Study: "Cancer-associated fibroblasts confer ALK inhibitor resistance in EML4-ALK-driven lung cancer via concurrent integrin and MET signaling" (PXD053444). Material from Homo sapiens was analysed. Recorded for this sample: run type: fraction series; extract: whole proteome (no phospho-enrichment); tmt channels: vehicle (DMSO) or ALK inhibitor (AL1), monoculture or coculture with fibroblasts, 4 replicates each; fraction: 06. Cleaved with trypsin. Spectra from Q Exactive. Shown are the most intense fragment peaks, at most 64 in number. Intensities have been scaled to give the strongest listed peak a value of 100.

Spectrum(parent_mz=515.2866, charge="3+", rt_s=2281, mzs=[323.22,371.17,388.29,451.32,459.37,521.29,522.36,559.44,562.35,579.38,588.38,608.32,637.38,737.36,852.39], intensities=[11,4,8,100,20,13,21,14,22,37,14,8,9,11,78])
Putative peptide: [TMTpro]-TDSEDLQK[TMTpro] 0.99
Formula: C53[13C]14H112N12[15N]4O24
Error: -0.4 ppm
Peak labels: 451.32 y1+, 521.29 b2+, 562.35 y2-NH3+, 579.38 y2+, 608.32 b3+, 737.36 b4+, 852.39 b5+